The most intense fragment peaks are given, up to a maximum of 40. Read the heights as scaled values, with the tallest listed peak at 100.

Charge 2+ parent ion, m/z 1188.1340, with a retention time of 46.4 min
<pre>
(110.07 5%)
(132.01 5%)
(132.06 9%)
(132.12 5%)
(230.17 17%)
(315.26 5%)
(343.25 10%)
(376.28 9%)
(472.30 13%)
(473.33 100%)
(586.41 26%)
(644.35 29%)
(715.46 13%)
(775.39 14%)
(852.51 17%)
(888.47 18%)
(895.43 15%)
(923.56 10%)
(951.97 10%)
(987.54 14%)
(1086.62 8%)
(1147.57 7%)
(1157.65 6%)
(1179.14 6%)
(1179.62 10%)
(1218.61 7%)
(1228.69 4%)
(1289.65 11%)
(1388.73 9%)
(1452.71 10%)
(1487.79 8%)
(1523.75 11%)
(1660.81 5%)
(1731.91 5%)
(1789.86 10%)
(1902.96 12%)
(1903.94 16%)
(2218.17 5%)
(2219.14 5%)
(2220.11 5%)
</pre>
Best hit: [TMT6plex]-IEGDMIVC[Carbamidomethyl]AAYAHELPK[TMT6plex]
Match probability: 0.99
Chemical formula: C100[13C]8H173N23[15N]2O30S2; Theoretical neutral mass: 2374.2431 Da; Precursor error: +4.4 ppm; Bond coverage: 15 of 16; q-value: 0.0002; Protein match: Large ribosomal subunit protein uL18 (Rpl5, P09895); Residues: 69-85; Protein's organism: Rattus norvegicus; Measured neutral mass: 2374.253 Da
Peak identities: 110.07: imm(H) | 230.17: tag ion | 315.26: a1 | 343.25: b1 | 376.28: y1 | 472.30: b2 | 473.33: y2 | 586.41: y3 | 644.35: b4 | 715.46: y4 | 775.39: b5 | 852.51: y5 | 888.47: b6 | 895.43: b14++ | 923.56: y6 | 951.97: b15++ | 987.54: b7 | 1086.62: y7 | 1147.57: b8 | 1157.65: y8 | 1179.62: precursor-NH3++ | 1218.61: b9 | 1228.69: y9 | 1289.65: b10 | 1388.73: y10 | 1452.71: b11 | 1487.79: y11 | 1523.75: b12 | 1660.81: b13 | 1731.91: y13 | 1789.86: b14

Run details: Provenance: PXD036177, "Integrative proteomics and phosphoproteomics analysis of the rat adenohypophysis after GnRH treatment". The biological material was derived from Rattus norvegicus. Sample conditions: material: adenohypophysis; multiplexed conditions: negative control and GnRH (gonadorelin) treated. Protein digestion was performed with trypsin. Instrument: Q Exactive HF, HCD.